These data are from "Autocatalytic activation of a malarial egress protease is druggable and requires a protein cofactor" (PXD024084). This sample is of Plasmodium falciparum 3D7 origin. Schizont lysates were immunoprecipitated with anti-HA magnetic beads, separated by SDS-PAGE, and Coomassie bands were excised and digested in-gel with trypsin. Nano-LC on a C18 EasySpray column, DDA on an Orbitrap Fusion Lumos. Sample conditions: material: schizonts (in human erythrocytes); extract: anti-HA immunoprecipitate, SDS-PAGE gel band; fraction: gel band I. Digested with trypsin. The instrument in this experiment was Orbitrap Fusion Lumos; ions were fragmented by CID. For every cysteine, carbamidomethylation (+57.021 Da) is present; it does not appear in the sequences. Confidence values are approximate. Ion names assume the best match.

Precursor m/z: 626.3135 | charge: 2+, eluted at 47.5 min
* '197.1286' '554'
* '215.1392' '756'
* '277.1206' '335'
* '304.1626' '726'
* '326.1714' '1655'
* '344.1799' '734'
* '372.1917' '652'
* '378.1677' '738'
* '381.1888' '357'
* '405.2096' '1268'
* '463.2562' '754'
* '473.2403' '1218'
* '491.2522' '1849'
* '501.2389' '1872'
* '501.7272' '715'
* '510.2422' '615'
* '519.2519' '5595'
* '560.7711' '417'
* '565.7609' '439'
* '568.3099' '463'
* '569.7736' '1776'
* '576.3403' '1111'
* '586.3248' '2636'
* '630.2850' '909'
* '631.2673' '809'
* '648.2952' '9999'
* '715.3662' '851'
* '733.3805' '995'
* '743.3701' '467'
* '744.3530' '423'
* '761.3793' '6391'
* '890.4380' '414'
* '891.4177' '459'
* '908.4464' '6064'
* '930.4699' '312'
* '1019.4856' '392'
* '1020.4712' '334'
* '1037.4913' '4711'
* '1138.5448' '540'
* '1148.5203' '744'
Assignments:
- 648.2952: y(5)
- 761.3793: y(6)
- 908.4464: y(7)
- 519.2519: y(4)
- 1037.4913: y(8)
- 586.3248: b(5)-H2O
- 501.2389: y(4)-H2O
- 491.2522: b(4)
- 569.7736: y(9) 2+
- 326.1714: b(3)-H2O
- 405.2096: y(3)
- 473.2403: b(4)-H2O
- 733.3805: b(6)
- 630.2850: y(5)-H2O
- 715.3662: b(6)-H2O
- 631.2673: y(5)-NH3
- 215.1392: b(2)
- 463.2562: a(4)
- 378.1677: int TEF
- 344.1799: b(3)
- 304.1626: y(2)
- 372.1917: y(6)-H2O 2+
- 510.2422: y(8)-H2O 2+
- 197.1286: b(2)-H2O
- 1138.5448: y(9)
- 743.3701: y(6)-H2O
- 891.4177: y(7)-NH3
- 744.3530: y(6)-NH3
- 560.7711: y(9)-H2O 2+
- 890.4380: y(7)-H2O
- 1019.4856: y(8)-H2O
- 381.1888: y(6) 2+
- 277.1206: int EF
- 1020.4712: y(8)-NH3
Possible identities:
* LTEFLENTER [0.99]
Modifications: none | Elemental formula: C54H86N14O20 | Theoretical neutral mass: 1250.6143 Da | Precursor mass error: -1.5 ppm | Intensity explained: 94% | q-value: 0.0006 | Precursor neutral mass: 1250.612 Da | Peptide ends: one end was not made by the enzyme | Order taken from the database: E9-R10